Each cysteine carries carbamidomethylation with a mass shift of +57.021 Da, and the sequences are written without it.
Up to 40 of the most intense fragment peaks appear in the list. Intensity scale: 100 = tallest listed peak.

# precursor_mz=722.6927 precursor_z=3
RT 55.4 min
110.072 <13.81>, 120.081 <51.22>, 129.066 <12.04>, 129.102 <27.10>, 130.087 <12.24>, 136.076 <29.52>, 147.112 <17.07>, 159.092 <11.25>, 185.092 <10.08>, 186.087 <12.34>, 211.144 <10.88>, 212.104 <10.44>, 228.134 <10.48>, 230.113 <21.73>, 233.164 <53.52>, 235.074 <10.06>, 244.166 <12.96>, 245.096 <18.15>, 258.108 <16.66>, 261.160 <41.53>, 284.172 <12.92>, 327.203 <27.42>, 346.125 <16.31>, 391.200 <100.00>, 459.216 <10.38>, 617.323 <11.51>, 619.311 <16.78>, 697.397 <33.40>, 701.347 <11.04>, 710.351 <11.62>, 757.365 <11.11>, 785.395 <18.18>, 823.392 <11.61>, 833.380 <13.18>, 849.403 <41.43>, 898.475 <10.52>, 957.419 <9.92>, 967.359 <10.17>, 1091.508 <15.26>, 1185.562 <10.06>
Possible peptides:
1. LFLNETQTQEITEDIPM(+15.99)K (confidence 90%)
PTMs: oxidation on M17 | Intensity explained: 67% | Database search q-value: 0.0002 | Organism: Mus musculus | Measured neutral mass: 2165.056 Da | Residues whose order the peaks leave open: L1-F2, L3-E5, T6-Q9, E10-I11, T12-E13, D14-I15, P16-M17
Peak annotations:
110.072 <13.81> "unassigned", 120.081 <51.22> "imm F", 129.066 <12.04> "unassigned", 129.102 <27.10> "y1-H2O", 130.087 <12.24> "y1-NH3", 136.076 <29.52> "unassigned", 147.112 <17.07> "y1", 159.092 <11.25> "unassigned", 185.092 <10.08> "unassigned", 186.087 <12.34> "unassigned", 211.144 <10.88> "int IP", 212.104 <10.44> "int TQ-H2O", 228.134 <10.48> "int LN", 230.113 <21.73> "int TQ", 233.164 <53.52> "a2", 235.074 <10.06> "unassigned", 244.166 <12.96> "unassigned", 245.096 <18.15> "int PM(+15.99)", 258.108 <16.66> "int QE", 261.160 <41.53> "b2", 284.172 <12.92> "unassigned", 327.203 <27.42> "y3-CH4SO", 346.125 <16.31> "int TED", 391.200 <100.00> "y3", 459.216 <10.38> "int TQTQ", 617.323 <11.51> "b5", 619.311 <16.78> "y5", 697.397 <33.40> "unassigned", 701.347 <11.04> "b6-NH3", 710.351 <11.62> "unassigned", 757.365 <11.11> "unassigned", 785.395 <18.18> "unassigned", 823.392 <11.61> "unassigned", 833.380 <13.18> "unassigned", 849.403 <41.43> "y7", 898.475 <10.52> "unassigned", 957.419 <9.92> "unassigned", 967.359 <10.17> "unassigned", 1091.508 <15.26> "y9", 1185.562 <10.06> "unassigned"

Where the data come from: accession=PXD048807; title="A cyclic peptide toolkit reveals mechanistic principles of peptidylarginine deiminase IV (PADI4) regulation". Sample origin: Mus musculus. Sample conditions: strain: E14 mouse embryonic stem cells; material: cell lysate; genotype: stable expression of human PADI4; extract: cyclic peptide pull-down. Proteins were cut into peptides with trypsin. How were the spectra acquired? On Q Exactive, using HCD.